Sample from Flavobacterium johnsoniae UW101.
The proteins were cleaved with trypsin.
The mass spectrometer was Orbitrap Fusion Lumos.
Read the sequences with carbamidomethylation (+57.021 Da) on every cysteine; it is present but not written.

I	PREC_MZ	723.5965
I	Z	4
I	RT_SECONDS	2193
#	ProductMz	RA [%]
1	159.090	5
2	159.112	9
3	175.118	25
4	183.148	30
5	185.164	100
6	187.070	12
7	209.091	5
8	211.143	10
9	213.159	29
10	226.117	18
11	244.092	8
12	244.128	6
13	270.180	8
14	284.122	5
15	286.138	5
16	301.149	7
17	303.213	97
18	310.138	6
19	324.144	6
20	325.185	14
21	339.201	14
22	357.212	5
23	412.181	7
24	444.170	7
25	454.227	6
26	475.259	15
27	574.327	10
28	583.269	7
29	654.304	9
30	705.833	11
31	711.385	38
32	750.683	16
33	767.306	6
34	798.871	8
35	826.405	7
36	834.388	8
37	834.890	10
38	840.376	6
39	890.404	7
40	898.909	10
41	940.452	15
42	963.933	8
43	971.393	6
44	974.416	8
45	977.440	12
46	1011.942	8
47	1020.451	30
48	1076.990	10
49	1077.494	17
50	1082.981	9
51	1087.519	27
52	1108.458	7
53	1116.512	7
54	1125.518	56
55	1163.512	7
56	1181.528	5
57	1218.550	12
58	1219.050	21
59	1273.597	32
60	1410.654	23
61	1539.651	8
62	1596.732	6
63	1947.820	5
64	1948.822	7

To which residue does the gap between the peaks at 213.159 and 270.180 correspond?
Subtraction gives 57.021, which matches the residue mass of glycine (G) (57.021).

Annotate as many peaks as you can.
175.118,y1
303.213,y2
475.259,y4
159.090,y4+++
574.327,y5
711.385,y6
826.405,y7
940.452,y8
1087.519,y9
1273.597,y10
1410.654,y11
705.833,y11++
1596.732,y12
798.871,y12++
834.388,y13++
898.909,y14++
1020.451,y16++
1076.990,y17++
1125.518,y18++
750.683,y18+++
1218.550,y20++
213.159,b2
270.180,b3
357.212,b4
890.404,y14-NH3++
1011.942,y16-NH3++
1116.512,y18-H2O++
1181.528,y19-NH3++
339.201,b4-H2O
185.164,a2
183.148,int. PI-CO
187.070,int. GE
211.143,int. PI
244.092,int. NE
244.128,int. DK
284.122,int. GEP
286.138,int. VGE
301.149,int. GDK
324.144,int. WH
325.185,int. PIN
444.170,int. NEEA
454.227,int. EPIN
583.269,int. PINEE
654.304,int. PINEEA
834.890,y13++ 13C
1077.494,y17++ 13C
1219.050,y20++ 13C

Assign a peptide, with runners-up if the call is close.
VIGSVGEPINEEAWHWFNDHVGDKR, secure

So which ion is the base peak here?
That peak, m/z 185.164, is a2: the first 2 residues (VI), charge 1+, minus CO.